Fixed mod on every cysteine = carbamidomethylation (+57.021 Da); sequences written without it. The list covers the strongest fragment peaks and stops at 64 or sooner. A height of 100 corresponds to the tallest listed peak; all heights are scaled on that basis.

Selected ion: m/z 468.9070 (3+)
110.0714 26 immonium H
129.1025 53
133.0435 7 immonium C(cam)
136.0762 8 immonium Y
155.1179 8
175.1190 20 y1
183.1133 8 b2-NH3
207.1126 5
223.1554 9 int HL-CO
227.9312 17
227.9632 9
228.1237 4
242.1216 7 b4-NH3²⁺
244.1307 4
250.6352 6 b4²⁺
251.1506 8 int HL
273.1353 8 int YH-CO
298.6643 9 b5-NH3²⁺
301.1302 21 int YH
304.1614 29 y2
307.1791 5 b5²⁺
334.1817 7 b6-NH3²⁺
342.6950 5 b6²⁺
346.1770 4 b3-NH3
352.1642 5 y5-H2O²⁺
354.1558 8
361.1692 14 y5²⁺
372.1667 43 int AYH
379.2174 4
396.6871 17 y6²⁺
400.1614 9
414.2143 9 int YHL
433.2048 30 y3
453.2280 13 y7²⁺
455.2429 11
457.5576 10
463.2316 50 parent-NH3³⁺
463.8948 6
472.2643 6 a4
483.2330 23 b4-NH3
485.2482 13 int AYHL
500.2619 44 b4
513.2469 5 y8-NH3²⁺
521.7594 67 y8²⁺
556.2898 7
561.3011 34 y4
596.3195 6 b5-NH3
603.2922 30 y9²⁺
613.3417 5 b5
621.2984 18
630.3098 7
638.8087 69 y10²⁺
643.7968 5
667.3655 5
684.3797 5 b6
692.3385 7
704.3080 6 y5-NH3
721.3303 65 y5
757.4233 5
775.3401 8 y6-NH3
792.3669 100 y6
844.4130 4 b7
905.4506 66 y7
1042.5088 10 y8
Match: KAYHLACKEER (99%)
Mods: only the fixed ones; Formula: C60H97N19O18S; Calculated mass: 1403.6980 Da; Cleavages seen: 10 of 10; Species: Mus musculus; Residues the ladder does not order: none

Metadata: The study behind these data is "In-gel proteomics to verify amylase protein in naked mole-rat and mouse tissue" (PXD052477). Species in the dataset: Mus musculus and Heterocephalus glaber. The sample: extract: in-gel tryptic digest. The digest was prepared with trypsin. Mass spectrometer Orbitrap Exploris 480, fragmentation HCD.